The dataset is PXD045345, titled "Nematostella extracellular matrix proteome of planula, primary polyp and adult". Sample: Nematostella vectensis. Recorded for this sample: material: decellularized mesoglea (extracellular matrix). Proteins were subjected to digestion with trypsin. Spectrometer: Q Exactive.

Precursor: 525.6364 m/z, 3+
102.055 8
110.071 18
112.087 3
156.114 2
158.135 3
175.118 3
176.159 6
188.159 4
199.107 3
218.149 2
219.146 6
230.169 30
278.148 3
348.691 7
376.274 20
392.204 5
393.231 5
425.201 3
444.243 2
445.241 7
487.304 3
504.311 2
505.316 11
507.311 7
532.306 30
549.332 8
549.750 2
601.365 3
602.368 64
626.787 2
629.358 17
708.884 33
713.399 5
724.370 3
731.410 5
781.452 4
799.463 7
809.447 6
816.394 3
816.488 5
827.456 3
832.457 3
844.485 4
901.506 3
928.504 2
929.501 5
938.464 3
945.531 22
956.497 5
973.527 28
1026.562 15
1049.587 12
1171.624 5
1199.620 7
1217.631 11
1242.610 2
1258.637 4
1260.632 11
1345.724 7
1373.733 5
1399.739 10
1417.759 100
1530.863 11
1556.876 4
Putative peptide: (+229.16)-YRPPTEPEK(+229.16) (very high)
Modified residues: a TMT 6/10/11-plex tag on the N-terminus and a TMT 6/10/11-plex tag on K9 | Molecular formula: C66[13C]8H117N15[15N]2O20 | Monoisotopic mass: 1573.8870 Da | Error: +0.2 ppm | Matched intensity: 48% | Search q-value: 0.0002 | Neutral mass: 1573.887 Da | Residues the ladder does not order: none
Fragment ions: 376.274 y1, 505.316 y2, 602.368 y3, 731.410 y4, 832.457 y5, 929.501 y6, 1026.562 y7, 393.231 b1, 549.332 b2, 844.485 b5, 973.527 b6, 1199.620 b8, 487.304 y2-H2O, 713.399 y4-H2O, 532.306 b2-NH3, 629.358 b3-NH3, 827.456 b5-NH3, 956.497 b6-NH3, 816.488 a5, 945.531 a6, 1171.624 a8, 425.201 internal PPTE, 102.055 immonium E, 112.087 immonium R-NH3, 230.169 intact tag